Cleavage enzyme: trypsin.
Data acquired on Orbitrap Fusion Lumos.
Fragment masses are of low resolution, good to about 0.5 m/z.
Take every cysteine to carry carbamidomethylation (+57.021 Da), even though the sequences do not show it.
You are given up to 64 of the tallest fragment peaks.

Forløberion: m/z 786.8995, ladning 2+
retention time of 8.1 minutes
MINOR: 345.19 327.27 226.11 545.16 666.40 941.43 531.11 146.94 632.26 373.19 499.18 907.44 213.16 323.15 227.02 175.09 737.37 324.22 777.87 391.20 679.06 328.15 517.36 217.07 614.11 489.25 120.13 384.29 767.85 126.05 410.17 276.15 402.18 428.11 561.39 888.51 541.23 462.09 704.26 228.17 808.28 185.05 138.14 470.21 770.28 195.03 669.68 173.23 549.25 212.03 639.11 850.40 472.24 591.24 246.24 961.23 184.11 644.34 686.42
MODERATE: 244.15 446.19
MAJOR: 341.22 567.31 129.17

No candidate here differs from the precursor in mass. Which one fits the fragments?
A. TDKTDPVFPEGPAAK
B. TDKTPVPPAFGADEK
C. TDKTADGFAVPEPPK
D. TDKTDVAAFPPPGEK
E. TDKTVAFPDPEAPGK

The answer is C. Count the b and y ions that match: 7 for A, 11 for B, 15 for C, 8 for D and 6 for E.

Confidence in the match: very high, 99%
Peak labels:
y2 +PK: 244.15
y3 +P: 341.22
y4 +E: 470.21
y5 +P: 567.31
y6 +V: 666.40
y7 +A: 737.37
y9 +GF: 941.43
b2 +TD: 217.07
b3 +K: 345.19
b4 +T: 446.19
b5 +A: 517.36
b6 +D: 632.26
b9 +GFA: 907.44
y1-H2O: 129.17
y2-H2O: 226.11
y3-H2O: 323.15
y5-H2O: 549.25
b3-H2O: 327.27
b4-H2O: 428.11
b5-H2O: 499.18
a5: 489.25
immonium F: 120.13